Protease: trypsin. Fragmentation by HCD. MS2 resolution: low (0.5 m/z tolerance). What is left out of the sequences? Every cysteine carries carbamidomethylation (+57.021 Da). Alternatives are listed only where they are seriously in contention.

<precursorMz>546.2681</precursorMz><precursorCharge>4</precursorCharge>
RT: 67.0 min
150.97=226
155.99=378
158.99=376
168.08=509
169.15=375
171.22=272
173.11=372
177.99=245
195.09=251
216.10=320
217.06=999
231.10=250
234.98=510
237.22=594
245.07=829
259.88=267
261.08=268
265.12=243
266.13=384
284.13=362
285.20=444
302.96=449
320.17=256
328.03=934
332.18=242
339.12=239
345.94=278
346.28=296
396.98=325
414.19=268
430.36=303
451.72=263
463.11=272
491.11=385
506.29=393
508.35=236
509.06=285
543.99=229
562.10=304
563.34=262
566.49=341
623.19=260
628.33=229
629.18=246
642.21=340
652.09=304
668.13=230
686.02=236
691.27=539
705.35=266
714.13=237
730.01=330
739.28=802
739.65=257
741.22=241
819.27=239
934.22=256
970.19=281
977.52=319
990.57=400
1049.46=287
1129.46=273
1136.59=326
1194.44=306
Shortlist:
1. DETYVPPPFSDDKFIFHK [0.99]
PTMs: none; Elemental formula: C104H144N22O30; Error: +0.7 ppm; Backbone bonds with an ion: 9 of 17; Observed mass: 2181.043 Da
Annotation:
284.13: y2
216.10: y3++
819.27: y6
1049.46: y8
1136.59: y9
642.21: y10++
739.28: y12++
245.07: b2
509.06: b4
705.35: b6
266.13: y2-H2O
414.19: y3-NH3
491.11: b4-H2O
217.06: a2
346.28: b3 or y5++
691.27: y5 or y11++